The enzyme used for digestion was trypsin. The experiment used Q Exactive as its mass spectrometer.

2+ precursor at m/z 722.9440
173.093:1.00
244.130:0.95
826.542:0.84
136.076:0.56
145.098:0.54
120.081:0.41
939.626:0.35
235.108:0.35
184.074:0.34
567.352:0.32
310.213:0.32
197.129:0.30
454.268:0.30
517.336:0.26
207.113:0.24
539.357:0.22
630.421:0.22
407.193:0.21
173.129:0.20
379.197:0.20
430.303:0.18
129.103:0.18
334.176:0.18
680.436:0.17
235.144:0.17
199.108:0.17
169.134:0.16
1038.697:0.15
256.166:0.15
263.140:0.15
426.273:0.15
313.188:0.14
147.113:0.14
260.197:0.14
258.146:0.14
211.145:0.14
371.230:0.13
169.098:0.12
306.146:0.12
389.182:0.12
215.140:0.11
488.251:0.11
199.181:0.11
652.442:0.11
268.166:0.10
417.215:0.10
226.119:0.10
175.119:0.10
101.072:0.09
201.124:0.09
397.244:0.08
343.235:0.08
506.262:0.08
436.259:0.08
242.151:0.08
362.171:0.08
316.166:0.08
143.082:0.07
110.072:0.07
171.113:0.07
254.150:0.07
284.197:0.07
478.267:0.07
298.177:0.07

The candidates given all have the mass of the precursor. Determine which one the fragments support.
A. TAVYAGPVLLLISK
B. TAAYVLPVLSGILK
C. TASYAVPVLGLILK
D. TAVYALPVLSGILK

TAAYVLPVLSGILK, candidate B.

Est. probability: 99%
Marked peaks: 147.113 (y1); 260.197 (y2); 430.303 (y4); 517.336 (y5); 630.421 (y6); 826.542 (y8); 939.626 (y9); 1038.697 (y10); 173.093 (b2); 244.130 (b3); 407.193 (b4); 506.262 (b5); 129.103 (y1-H2O); 226.119 (b3-H2O); 389.182 (b4-H2O); 488.251 (b5-H2O); 145.098 (a2); 379.197 (a4); 478.267 (a5); 143.082 (AA internal); 169.134 (PV-CO internal); 171.113 (GI internal); 173.129 (LS-CO internal); 197.129 (PV internal); 201.124 (LS internal); 207.113 (AY-CO internal); 211.145 (LP internal); 235.108 (AY internal); 235.144 (YV-CO internal); 258.146 (LSG internal); 263.140 (YV internal); 284.197 (GIL internal); 306.146 (AAY internal); 310.213 (VLP internal); 334.176 (AYV internal); 371.230 (LSGI internal); 397.244 (PVLS internal); 454.268 (PVLSG internal); 567.352 (PVLSGI internal); 136.076 (immonium Y)